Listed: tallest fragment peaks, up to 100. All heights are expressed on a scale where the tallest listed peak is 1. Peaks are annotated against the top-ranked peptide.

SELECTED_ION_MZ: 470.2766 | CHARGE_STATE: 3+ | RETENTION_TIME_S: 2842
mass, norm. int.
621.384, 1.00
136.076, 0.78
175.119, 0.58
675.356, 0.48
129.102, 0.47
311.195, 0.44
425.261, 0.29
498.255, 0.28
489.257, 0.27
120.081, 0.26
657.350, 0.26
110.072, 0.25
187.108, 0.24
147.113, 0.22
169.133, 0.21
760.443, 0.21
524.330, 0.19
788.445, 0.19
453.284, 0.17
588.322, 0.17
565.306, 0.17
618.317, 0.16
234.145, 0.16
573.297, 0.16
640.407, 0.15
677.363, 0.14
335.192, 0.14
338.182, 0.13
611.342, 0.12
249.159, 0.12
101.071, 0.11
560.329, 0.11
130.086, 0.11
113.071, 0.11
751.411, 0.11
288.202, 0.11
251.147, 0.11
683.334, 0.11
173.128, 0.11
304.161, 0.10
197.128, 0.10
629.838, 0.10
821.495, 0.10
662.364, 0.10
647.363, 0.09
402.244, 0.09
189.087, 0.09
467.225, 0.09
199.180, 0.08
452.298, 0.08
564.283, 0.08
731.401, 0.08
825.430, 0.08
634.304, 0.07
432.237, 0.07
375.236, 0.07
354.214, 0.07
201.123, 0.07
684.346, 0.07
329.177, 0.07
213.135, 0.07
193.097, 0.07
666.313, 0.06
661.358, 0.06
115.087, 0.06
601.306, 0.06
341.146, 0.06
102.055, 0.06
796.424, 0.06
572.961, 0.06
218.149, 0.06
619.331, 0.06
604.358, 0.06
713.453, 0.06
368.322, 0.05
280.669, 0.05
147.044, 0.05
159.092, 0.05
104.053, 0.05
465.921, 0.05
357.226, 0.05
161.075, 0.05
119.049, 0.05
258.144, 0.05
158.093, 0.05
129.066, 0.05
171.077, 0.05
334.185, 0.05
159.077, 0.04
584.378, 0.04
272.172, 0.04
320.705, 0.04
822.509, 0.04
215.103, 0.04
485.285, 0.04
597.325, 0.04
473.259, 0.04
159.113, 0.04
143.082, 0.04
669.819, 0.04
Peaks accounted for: 101.071: immonium Q, 110.072: immonium H, 120.081: immonium F, 158.093: y1-NH3, 175.119: y1, 213.135: y3++, 288.202: y2, 311.195: y5++, 329.177: b6-H2O++, 334.185: internal PVH, 338.182: b6++, 402.244: y7-H2O++, 425.261: y3, 432.237: b3, 489.257: b4, 524.330: y4, 560.329: a5, 588.322: b5, 604.358: y5-NH3, 621.384: y5, 647.363: a6, 657.350: b6-H2O, 675.356: b6, 760.443: a7, 788.445: b7, 821.495: y7
Best candidate: RFQGVSLPVHLR (99%)
Modifications: none; Molecular formula: C64H105N21O15; Calculated monoisotopic mass: 1407.8099 Da; Organism: Homo sapiens; Neutral mass: 1407.808 Da; Residues whose order the peaks leave open: R1-Q3
Further peaks fit a co-eluting peptide: DVKPENLLYTSK, 3+, precursor 469.59. Ions: 147.113: y1, 215.103: b2, 234.145: y2, 335.192: y3, 498.255: y4, 611.342: y5, 683.334: b6, 796.424: b7

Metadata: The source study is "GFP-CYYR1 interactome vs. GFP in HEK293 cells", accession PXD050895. Sample species: Homo sapiens. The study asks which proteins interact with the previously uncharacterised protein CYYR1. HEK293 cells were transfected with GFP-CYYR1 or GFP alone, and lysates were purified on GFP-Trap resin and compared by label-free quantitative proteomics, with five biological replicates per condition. GFP-Trap pull-down from transfected HEK293 lysates, on-bead trypsin/LysC digestion, C18 StageTip desalting; nanoLC (50 cm C18, 91 min gradient) on Q Exactive HF-X, data-dependent top-20 HCD, label-free quantification. Sample conditions: strain: HEK293; material: cell lysate; extract: GFP-Trap affinity pull-down. Enzyme: trypsin. MS/MS on Q Exactive HF-X, fragmentation by HCD.